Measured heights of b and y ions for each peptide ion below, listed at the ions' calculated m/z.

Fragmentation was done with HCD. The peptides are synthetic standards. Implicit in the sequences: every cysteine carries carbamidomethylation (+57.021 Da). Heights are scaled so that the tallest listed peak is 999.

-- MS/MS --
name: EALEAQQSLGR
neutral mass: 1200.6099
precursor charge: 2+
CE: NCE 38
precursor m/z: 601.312
175.119, 120 [y_1]
201.087, 574 [b_2]
232.140, 227 [y_2]
314.171, 159 [b_3]
344.690, 4 [y_6(2+)]
345.224, 108 [y_3]
432.257, 352 [y_4]
443.214, 19 [b_4]
514.251, 8 [b_5]
560.315, 365 [y_5]
688.374, 436 [y_6]
759.411, 999 [y_7]
888.453, 665 [y_8]
1001.537, 213 [y_9]
1072.575, 20 [y_10]

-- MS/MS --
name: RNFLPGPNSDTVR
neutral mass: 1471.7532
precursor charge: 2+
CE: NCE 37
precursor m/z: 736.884
175.119, 998 [y_1]
271.151, 114 [b_2]
274.187, 73 [y_2]
375.235, 999 [y_3]
394.698, 42 [y_7(2+)]
418.220, 190 [b_3]
471.736, 100 [y_9(2+)]
490.262, 54 [y_4]
531.304, 709 [b_4]
577.294, 47 [y_5]
685.378, 231 [b_6]
788.390, 85 [y_7]
845.411, 100 [y_8]
896.474, 73 [b_8]
942.464, 990 [y_9]
1055.548, 99 [y_10]
1098.533, 741 [b_10]
1199.580, 102 [b_11]
1202.616, 166 [y_11]
1316.659, 186 [y_12]

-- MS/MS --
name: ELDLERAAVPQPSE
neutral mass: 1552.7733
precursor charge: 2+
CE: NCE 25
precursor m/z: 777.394
148.060, 109 [y_1]
235.092, 65 [y_2]
243.134, 33 [b_2]
332.145, 936 [y_3]
358.161, 15 [b_3]
460.204, 23 [y_4]
499.269, 15 [b_9(2+)]
557.257, 576 [y_5]
611.825, 22 [b_11(2+)]
656.325, 73 [y_6]
656.331, 73 [y_12(2+)]
660.351, 65 [b_12(2+)]
703.867, 313 [b_13(2+)]
756.389, 15 [b_6]
898.463, 112 [b_8]
954.500, 17 [y_9]
997.531, 999 [b_9]
1094.584, 21 [b_10]
1196.627, 15 [y_11]
1222.643, 497 [b_11]

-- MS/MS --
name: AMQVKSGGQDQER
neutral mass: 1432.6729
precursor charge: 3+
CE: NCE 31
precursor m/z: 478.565
175.119, 277 [y_1]
203.085, 309 [b_2]
274.127, 31 [y_4(2+)]
304.162, 110 [y_2]
331.143, 147 [b_3]
432.220, 355 [y_3]
438.694, 17 [y_8(2+)]
502.741, 752 [y_9(2+)]
547.247, 424 [y_4]
552.276, 688 [y_10(2+)]
616.305, 643 [y_11(2+)]
675.306, 58 [y_5]
681.825, 150 [y_12(2+)]
732.327, 94 [y_6]
759.382, 16 [b_8]
789.349, 338 [y_7]
876.381, 999 [y_8]
1004.476, 307 [y_9]
1103.544, 19 [y_10]

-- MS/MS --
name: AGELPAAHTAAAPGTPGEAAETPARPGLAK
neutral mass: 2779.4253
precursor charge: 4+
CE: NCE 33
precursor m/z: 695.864
129.066, 364 [b_2]
147.113, 78 [y_1]
218.150, 50 [y_2]
258.108, 971 [b_3]
371.193, 188 [b_4]
405.253, 92 [y_8(2+)]
455.777, 142 [y_9(2+)]
460.235, 101 [b_10(2+)]
468.245, 13 [b_5]
485.308, 114 [y_5]
488.932, 360 [y_15(3+)]
495.754, 51 [b_11(2+)]
520.298, 32 [y_10(2+)]
522.614, 37 [y_16(3+)]
531.272, 77 [b_12(2+)]
555.817, 63 [y_11(2+)]
573.972, 178 [y_18(3+)]
591.336, 136 [y_12(2+)]
597.651, 22 [y_19(3+)]
608.309, 13 [b_14(2+)]
621.330, 63 [y_20(3+)]
641.409, 22 [y_6]
655.857, 78 [y_13(2+)]
658.833, 21 [b_15(2+)]
684.367, 168 [y_14(2+)]
712.446, 21 [y_7]
724.378, 99 [y_23(3+)]
732.894, 999 [y_15(2+)]
747.378, 58 [b_8]
783.418, 79 [y_16(2+)]
800.392, 46 [b_18(2+)]
804.087, 168 [y_26(3+)]
809.499, 477 [y_8]
811.928, 55 [y_17(2+)]
848.426, 47 [b_9]
860.455, 440 [y_18(2+)]
895.973, 44 [y_19(2+)]
910.547, 233 [y_9]
919.463, 71 [b_10]
931.492, 41 [y_20(2+)]
967.010, 25 [y_21(2+)]
990.500, 155 [b_11]
1017.534, 30 [y_22(2+)]
1039.589, 173 [y_10]
1061.537, 317 [b_12]
1110.627, 175 [y_11]
1181.664, 116 [y_12]
1310.706, 29 [y_13]
1316.659, 24 [b_15]
1317.667, 18 [b_29(2+)]
1367.728, 50 [y_14]
1464.781, 88 [y_15]

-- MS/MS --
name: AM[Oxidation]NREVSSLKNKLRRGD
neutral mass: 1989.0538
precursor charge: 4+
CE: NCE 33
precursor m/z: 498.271
134.045, 37 [y_1]
219.080, 35 [b_2]
245.116, 37 [b_4(2+)]
309.637, 162 [b_5(2+)]
329.533, 10 [y_8(3+)]
347.167, 12 [y_3]
359.171, 38 [b_6(2+)]
367.228, 45 [y_9(3+)]
372.727, 9 [y_6(2+)]
396.239, 91 [y_10(3+)]
402.687, 35 [b_7(2+)]
425.249, 159 [y_11(3+)]
429.749, 75 [y_7(2+)]
458.272, 53 [y_12(3+)]
493.796, 281 [y_8(2+)]
550.338, 182 [y_9(2+)]
553.320, 67 [y_14(3+)]
591.334, 685 [y_15(3+)]
593.854, 473 [y_10(2+)]
616.353, 14 [y_5]
618.266, 234 [b_5]
619.679, 73 [b_16(3+)]
637.370, 999 [y_11(2+)]
640.346, 381 [y_16(3+)]
686.905, 82 [y_12(2+)]
717.335, 70 [b_6]
751.426, 20 [y_13(2+)]
804.367, 15 [b_7]
891.399, 24 [b_8]

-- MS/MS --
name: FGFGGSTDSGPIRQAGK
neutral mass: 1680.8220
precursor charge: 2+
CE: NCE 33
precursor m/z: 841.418
147.113, 89 [y_1]
204.134, 237 [y_2]
205.097, 295 [b_2]
275.171, 154 [y_3]
352.166, 84 [b_3]
403.230, 65 [y_4]
409.187, 82 [b_4]
457.264, 95 [y_9(2+)]
466.208, 56 [b_5]
514.778, 38 [y_10(2+)]
553.241, 16 [b_6]
559.331, 278 [y_5]
565.302, 51 [y_11(2+)]
608.818, 94 [y_12(2+)]
637.328, 187 [y_13(2+)]
640.307, 16 [b_13(2+)]
665.839, 575 [y_14(2+)]
704.336, 34 [b_14(2+)]
739.373, 502 [y_15(2+)]
767.884, 442 [y_16(2+)]
769.315, 128 [b_8]
769.468, 261 [y_7]
826.489, 353 [y_8]
913.521, 999 [y_9]
1028.548, 394 [y_10]
1129.596, 368 [y_11]
1216.628, 210 [y_12]
1273.650, 234 [y_13]
1279.607, 72 [b_13]
1330.671, 378 [y_14]
1407.665, 48 [b_14]
1477.739, 29 [y_15]
1478.702, 66 [b_15]
1534.761, 15 [y_16]
1535.724, 42 [b_16]

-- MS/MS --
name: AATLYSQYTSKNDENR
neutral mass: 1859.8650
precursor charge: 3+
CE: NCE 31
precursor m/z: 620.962
143.081, 96 [b_2]
175.119, 25 [y_1]
244.129, 174 [b_3]
289.162, 72 [y_2]
357.213, 16 [b_4]
388.188, 20 [y_6(2+)]
418.204, 82 [y_3]
431.704, 22 [y_7(2+)]
482.228, 38 [y_8(2+)]
533.231, 33 [y_4]
563.760, 89 [y_9(2+)]
627.789, 84 [y_10(2+)]
647.274, 128 [y_5]
671.305, 493 [y_11(2+)]
752.837, 999 [y_12(2+)]
775.369, 49 [y_6]
809.379, 253 [y_13(2+)]
859.903, 207 [y_14(2+)]
862.401, 154 [y_7]
895.421, 31 [y_15(2+)]
963.449, 200 [y_8]
1126.512, 125 [y_9]
1254.571, 22 [y_10]
1341.603, 30 [y_11]
1504.666, 6 [y_12]

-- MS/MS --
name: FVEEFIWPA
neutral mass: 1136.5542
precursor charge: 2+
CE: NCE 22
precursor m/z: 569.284
187.108, 999 [y_2]
247.144, 65 [b_2]
373.187, 145 [y_3]
652.298, 161 [b_5]
765.382, 223 [b_6]
951.461, 345 [b_7]

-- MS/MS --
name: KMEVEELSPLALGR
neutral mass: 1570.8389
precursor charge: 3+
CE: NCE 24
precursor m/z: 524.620
175.119, 32 [y_1]
232.140, 53 [y_2]
313.703, 999 [y_6(2+)]
345.224, 101 [y_3]
357.219, 190 [y_7(2+)]
373.673, 47 [b_6(2+)]
416.262, 329 [y_4]
430.215, 57 [b_7(2+)]
473.731, 242 [b_8(2+)]
488.254, 31 [b_4]
522.258, 39 [b_9(2+)]
529.346, 188 [y_5]
617.296, 41 [b_5]
626.398, 781 [y_6]
713.430, 177 [y_7]
746.339, 365 [b_6]
859.423, 249 [b_7]
946.455, 375 [b_8]
1043.508, 23 [b_9]

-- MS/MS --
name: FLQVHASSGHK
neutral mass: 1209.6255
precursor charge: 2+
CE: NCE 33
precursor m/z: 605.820
147.113, 370 [y_1]
261.160, 322 [b_2]
284.172, 69 [y_2]
341.193, 52 [y_3]
362.180, 170 [y_7(2+)]
389.218, 582 [b_3]
411.714, 109 [y_8(2+)]
428.225, 82 [y_4]
475.744, 236 [y_9(2+)]
488.287, 84 [b_4]
515.257, 290 [y_5]
532.286, 303 [y_10(2+)]
532.767, 87 [b_10(2+)]
586.294, 489 [y_6]
625.346, 112 [b_5]
696.383, 103 [b_6]
723.353, 999 [y_7]
783.415, 55 [b_7]
822.422, 570 [y_8]
927.468, 113 [b_9]
950.480, 461 [y_9]
1064.527, 120 [b_10]

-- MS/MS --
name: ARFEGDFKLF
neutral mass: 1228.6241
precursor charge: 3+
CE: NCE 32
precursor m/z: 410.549
166.086, 608 [y_1]
228.146, 999 [b_2]
252.632, 48 [b_4(2+)]
277.670, 84 [y_4(2+)]
279.170, 170 [y_2]
281.143, 19 [b_5(2+)]
335.184, 8 [y_5(2+)]
338.656, 12 [b_6(2+)]
375.214, 589 [b_3]
407.265, 510 [y_3]
412.190, 20 [b_7(2+)]
504.257, 629 [b_4]
532.780, 131 [b_9(2+)]
554.334, 289 [y_4]
561.278, 559 [b_5]
669.361, 51 [y_5]
676.305, 573 [b_6]
726.382, 43 [y_6]
823.373, 126 [b_7]
951.468, 40 [b_8]

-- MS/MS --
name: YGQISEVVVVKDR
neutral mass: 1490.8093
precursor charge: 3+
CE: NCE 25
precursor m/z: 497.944
175.119, 136 [y_1]
221.092, 278 [b_2]
259.158, 28 [y_4(2+)]
290.146, 42 [y_2]
308.692, 64 [y_5(2+)]
349.151, 406 [b_3]
358.227, 78 [y_6(2+)]
407.761, 111 [y_7(2+)]
418.241, 117 [y_3]
462.235, 71 [b_4]
472.282, 120 [y_8(2+)]
515.798, 999 [y_9(2+)]
517.309, 196 [y_4]
549.267, 11 [b_5]
572.340, 872 [y_10(2+)]
616.378, 231 [y_5]
636.370, 309 [y_11(2+)]
659.356, 6 [b_12(2+)]
664.880, 992 [y_12(2+)]
678.309, 20 [b_6]
715.446, 159 [y_6]
777.378, 34 [b_7]
814.515, 60 [y_7]
876.446, 15 [b_8]
943.557, 25 [y_8]
1030.589, 66 [y_9]
1143.673, 12 [y_10]